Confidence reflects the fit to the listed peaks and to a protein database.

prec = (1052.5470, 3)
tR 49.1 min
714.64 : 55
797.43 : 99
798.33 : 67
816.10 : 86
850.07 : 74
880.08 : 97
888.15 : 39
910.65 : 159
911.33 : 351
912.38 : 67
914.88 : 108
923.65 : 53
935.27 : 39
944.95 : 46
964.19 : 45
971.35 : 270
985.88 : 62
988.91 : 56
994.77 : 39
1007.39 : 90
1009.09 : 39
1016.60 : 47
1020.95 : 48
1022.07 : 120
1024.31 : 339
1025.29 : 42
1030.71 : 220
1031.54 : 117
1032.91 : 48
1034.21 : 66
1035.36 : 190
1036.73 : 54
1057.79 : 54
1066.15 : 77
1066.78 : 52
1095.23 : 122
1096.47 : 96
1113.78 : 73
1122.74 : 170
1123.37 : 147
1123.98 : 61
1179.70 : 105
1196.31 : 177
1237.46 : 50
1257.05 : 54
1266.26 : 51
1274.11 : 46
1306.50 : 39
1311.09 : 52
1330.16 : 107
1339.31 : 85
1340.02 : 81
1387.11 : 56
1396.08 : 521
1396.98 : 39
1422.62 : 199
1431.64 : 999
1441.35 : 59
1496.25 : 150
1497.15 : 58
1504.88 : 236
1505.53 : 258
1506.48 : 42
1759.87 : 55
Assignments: y(7) (797.43), y(8) (911.33), y(9) (1024.31), y(10) (1095.23), y(11) (1196.31), y(24)^2 (1330.16), b(15)^2 (816.10), b(16) (1759.87), b(16)^2 (880.08), b(19)^2 (1030.71), b(21)^2 (1122.74), b(23)^2 (1237.46), b(24)^2 (1266.26), b(25)^2 (1339.31), b(26)^2 (1396.08), b(27)^2 (1431.64), b(28)^2 (1505.53), y(9)-NH3 (1007.39), b(17)-H2O^2 (914.88), b(18)-H2O^2 (971.35), b(19)-H2O^2 (1022.07), b(27)-H2O^2 (1422.62), b(28)-H2O^2 (1496.25), y(8)+i (912.38), y(9)+i (1025.29)
Best hit: ANVLVLDDPTNHLDLESITALNDGM[+15.9949]IAFK - 0.99
Modifications: oxidation on M25
Molecular formula: C138H223N35O47S
Precursor mass error: +10.6 ppm
Cleavages seen: 14 of 28
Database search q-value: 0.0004
Protein: ATPase subunit of ABC transporter with duplicated ATPase domains (C8U37_1239, A0A2T5IBQ4)
Location: 459-487
Organism: Trichococcus patagoniensis
Order not shown by the fragments: A1-V5, L6-L15, S17-I18

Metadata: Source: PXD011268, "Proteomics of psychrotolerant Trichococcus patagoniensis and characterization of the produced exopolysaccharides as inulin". The sample was taken from Trichococcus patagoniensis. Sample details: strain: DSM 18806T; material: cells; treatment: growth at 0 °C; extract: French press lysate, in-gel tryptic digest; fraction: gel slice b. The protease used was trypsin. The peptide ions were fragmented by CID; the mass spectrometer was LTQ Orbitrap. MS2 resolution: low (0.5 m/z tolerance).